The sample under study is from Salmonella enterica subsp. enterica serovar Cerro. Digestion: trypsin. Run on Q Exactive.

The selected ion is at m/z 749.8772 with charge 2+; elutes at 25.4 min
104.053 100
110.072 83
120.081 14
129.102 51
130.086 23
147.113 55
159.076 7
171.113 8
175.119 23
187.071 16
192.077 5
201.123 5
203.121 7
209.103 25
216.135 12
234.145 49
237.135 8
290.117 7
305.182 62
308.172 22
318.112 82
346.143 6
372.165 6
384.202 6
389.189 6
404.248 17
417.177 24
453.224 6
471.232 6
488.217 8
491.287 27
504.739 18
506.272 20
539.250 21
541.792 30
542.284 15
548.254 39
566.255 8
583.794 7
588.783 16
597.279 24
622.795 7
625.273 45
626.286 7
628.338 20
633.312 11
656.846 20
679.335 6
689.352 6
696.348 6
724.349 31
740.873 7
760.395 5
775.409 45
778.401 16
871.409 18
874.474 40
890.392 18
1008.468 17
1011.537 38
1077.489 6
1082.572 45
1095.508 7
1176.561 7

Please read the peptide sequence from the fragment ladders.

A neutral mass of 1497.740 Da follows from the precursor at m/z 749.8772 with charge 2+.

Beginning at water plus a proton (19.018), read the y ions from the C-terminus:
y1 147.113: +128.095 = K
y2 234.145: +87.032 = S
y3 305.182: +71.037 = A
y4 404.248: +99.066 = V
y5 491.287: +87.039 = S
y6 628.338: +137.051 = H
y7 775.409: +147.071 = F
y8 874.474: +99.065 = V
y9 1011.537: +137.063 = H
y10 1082.572: +71.035 = A
What is left from the last y ion to MH+: 416.18 = a gap of unknown composition

b ions in order from the N-terminus, measured from a proton (1.007):
b? 187.071: +186.064 = a gap, perhaps W, or A + D, or E + G
b? 318.112: +131.041 = M
b? 417.177: +99.065 = V
b? 488.217: +71.040 = A
b? 625.273: +137.056 = H
b? 724.349: +99.076 = V
b? 871.409: +147.060 = F
b? 1008.468: +137.059 = H
b? 1095.508: +87.040 = S

Reading, N- to C-terminus: [gap 186.064]MVAHVFHSVASK (unresolved stretches are given as masses).

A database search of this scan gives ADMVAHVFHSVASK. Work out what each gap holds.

186.064 Da is AD, whose residues add up to 186.064.
Peptide mass: 1497.740 Da (calculated).

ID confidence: confident
Assigned peaks: 147.11 (y1) | 234.15 (y2) | 305.18 (y3) | 404.25 (y4) | 491.29 (y5) | 628.34 (y6) | 775.41 (y7) | 874.47 (y8) | 1011.54 (y9) | 506.27 (y9++) | 1082.57 (y10) | 541.79 (y10++) | 656.85 (y12++) | 187.07 (b2) | 318.11 (b3) | 417.18 (b4) | 488.22 (b5) | 625.27 (b6) | 724.35 (b7) | 871.41 (b8) | 1008.47 (b9) | 504.74 (b9++) | 1095.51 (b10) | 548.25 (b10++) | 633.31 (b12++) | 129.10 (y1-H2O) | 130.09 (y1-NH3) | 216.14 (y2-H2O) | 1077.49 (b10-H2O) | 539.25 (b10-H2O++) | 1176.56 (b11-H2O) | 588.78 (b11-H2O++) | 159.08 (a2) | 290.12 (a3) | 597.28 (a6) | 696.35 (a7) | 740.87 (parent-H2O++) | 171.11 (internal-VA) | 209.10 (internal-AH) | 237.14 (internal-HV) | 308.17 (internal-VAH) | 346.14 (internal-DMV) | 372.17 (internal-FHS) | 384.20 (internal-HVF) | 471.23 (internal-VFHS) | 104.05 (immonium M) | 110.07 (immonium H) | 120.08 (immonium F)